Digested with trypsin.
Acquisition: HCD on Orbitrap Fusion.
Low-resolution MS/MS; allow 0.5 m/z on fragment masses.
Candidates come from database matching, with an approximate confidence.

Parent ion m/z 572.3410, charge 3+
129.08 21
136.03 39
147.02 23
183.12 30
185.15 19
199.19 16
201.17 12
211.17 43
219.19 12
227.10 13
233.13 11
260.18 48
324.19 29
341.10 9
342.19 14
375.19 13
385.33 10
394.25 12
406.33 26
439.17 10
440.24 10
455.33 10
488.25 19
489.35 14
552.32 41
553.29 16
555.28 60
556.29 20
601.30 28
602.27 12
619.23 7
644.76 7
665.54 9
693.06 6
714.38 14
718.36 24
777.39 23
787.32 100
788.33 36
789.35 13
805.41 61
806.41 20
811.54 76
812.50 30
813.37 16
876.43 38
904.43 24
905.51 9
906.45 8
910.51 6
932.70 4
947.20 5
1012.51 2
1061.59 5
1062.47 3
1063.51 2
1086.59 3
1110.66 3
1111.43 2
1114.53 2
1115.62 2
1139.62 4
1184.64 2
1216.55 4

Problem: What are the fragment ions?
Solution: 147.02 [y1 +K], 260.18 [y2 +I], 375.19 [y3 +D], 488.25 [y4 +I], 601.30 [y5 +I], 714.38 [y6 +L], 811.54 [y7 +P], 406.33 [y7²⁺], 910.51 [y8 +V], 341.10 [b3 +RLA], 555.28 [b5 +VD], 718.36 [b6 +Y], 805.41 [b7 +S], 904.43 [b8 +V], 1114.53 [b10 +PL], 324.19 [b3-NH3], 787.32 [b7-H2O], 394.25 [b7-H2O²⁺], 1086.59 [a10], 129.08 [a1 or y1-H2O], 136.03 [imm(Y)], 556.29 [b5 13C], 602.27 [y5 13C], 788.33 [b7-H2O 13C], 806.41 [b7 13C], 812.50 [y7 13C], 905.51 [b8 13C]

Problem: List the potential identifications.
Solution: RLAVDYSVPLIIDIK - 99%

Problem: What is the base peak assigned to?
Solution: At m/z 787.32 the ion is b7-H2O, which denotes the first 7 residues (RLAVDYS), charge 1+ after loss of water.